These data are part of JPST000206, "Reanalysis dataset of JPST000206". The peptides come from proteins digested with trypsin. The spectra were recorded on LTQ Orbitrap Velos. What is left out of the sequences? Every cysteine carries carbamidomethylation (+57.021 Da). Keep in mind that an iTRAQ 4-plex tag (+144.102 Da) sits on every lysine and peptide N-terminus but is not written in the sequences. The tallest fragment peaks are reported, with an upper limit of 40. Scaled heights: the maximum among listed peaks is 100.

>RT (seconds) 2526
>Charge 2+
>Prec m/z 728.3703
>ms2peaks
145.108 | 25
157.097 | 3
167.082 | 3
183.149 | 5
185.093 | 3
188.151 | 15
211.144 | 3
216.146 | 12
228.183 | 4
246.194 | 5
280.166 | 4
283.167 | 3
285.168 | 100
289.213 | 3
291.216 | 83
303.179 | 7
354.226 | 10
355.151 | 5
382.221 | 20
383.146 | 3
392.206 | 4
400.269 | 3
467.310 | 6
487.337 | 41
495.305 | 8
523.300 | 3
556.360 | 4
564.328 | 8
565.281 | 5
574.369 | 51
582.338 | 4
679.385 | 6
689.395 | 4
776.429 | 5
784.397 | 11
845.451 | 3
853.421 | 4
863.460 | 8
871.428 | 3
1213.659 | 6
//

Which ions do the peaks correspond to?
y1 +K = 291.22 | y3 +PV = 487.34 | y4 +S = 574.37 | y5 +D = 689.40 | y6 +S = 776.43 | y7 +S = 863.46 | b1 +A = 216.15 | b2 +S(ph) = 383.15 | y4-H2O = 556.36 | y7-H2O = 845.45 | b2-H3PO4 = 285.17 | b3-H3PO4 = 382.22 | b4-H3PO4 = 495.31 | b5-H3PO4 = 582.34 | b7-H3PO4 = 784.40 | b8-H3PO4 = 871.43 | a1 = 188.15 | a2 = 355.15 | precursor-H3PO4++ = 679.39 | SP-CO internal = 157.10 | SP-H2O internal = 167.08 | PL-CO internal = 183.15 | SP internal = 185.09 | PL internal = 211.14 | tag ion = 145.11

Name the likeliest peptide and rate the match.
AS(ph)PLSSDSPVK (99%)

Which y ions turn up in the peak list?
y1, y3, y4, y5, y6 and y7.

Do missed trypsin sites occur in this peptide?
Count: 0.

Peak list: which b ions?
b1 and b2.

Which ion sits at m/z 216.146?
m/z 216.146 is b1: the first residue (A), charge 1+.